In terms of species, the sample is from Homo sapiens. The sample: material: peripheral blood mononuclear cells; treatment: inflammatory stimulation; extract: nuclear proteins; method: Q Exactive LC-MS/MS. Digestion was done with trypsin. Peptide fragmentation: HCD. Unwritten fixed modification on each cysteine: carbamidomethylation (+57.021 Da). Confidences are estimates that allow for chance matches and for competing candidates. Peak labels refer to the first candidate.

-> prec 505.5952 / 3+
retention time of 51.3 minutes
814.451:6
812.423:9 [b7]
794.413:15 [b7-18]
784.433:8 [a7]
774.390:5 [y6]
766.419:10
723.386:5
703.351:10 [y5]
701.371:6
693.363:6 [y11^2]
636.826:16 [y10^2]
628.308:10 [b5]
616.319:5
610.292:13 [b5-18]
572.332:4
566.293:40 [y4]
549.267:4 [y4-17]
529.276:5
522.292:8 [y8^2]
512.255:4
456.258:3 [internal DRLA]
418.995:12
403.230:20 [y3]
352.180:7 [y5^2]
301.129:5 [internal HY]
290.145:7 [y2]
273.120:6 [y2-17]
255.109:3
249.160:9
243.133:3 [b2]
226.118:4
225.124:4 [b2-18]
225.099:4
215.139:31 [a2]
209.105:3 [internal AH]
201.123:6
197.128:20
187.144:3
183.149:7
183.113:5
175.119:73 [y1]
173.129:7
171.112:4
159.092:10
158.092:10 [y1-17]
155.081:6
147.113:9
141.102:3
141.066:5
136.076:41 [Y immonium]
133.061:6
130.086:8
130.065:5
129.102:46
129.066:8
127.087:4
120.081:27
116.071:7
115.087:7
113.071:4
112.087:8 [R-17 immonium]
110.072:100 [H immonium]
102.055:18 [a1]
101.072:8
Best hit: ELNDRLAHYIDR
Reliability: confident, 99%
Formula: C65H103N21O21; Precursor error: +0.0 ppm; Intensity explained: 62%; Cleavages seen: 10 of 11; Protein: Lamin-B2 (LMNB2, Q03252); Protein positions: 52-63; Species: Homo sapiens; Observed mass: 1513.764 Da